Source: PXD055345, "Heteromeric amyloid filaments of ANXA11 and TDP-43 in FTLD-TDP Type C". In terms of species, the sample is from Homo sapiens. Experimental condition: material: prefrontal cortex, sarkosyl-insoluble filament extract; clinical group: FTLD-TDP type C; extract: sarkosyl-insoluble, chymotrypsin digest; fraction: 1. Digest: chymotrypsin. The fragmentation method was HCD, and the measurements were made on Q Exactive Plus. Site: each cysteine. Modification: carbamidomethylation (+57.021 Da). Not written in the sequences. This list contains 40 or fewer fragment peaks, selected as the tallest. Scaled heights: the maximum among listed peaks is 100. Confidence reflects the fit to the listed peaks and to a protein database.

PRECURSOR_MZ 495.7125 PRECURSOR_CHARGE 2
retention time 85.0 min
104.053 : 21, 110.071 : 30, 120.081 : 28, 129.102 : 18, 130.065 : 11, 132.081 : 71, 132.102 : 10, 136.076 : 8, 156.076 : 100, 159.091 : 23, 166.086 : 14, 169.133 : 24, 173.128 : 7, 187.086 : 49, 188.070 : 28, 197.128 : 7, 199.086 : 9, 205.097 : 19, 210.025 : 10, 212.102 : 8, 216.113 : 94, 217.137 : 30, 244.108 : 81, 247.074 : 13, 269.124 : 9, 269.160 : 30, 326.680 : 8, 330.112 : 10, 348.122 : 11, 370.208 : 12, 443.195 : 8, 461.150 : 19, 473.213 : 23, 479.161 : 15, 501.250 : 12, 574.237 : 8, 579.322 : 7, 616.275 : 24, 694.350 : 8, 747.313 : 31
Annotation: y1 = 156.08 | y2 = 269.16 | y3 = 370.21 | y4 = 501.25 | y5 = 616.28 | y6 = 747.31 | b2 = 244.11 | a2 = 216.11 | internal-MD = 247.07 | internal-DMT-H2O = 330.11 | internal-DMT = 348.12 | internal-MDMT = 479.16 | immonium M = 104.05 | immonium H = 110.07 | immonium W = 159.09
Proposed sequence: GWMDMTIH
Est. probability: 99%
Modifications: none | Calculated monoisotopic mass: 989.4099 Da | Precursor error: +0.5 ppm | Bonds covered: 6 of 7 | Protein match: Choline dehydrogenase, mitochondrial (CHDH, Q8NE62) | Taxon: Homo sapiens | Measured neutral mass: 989.410 Da | Residues the ladder does not order: G1-W2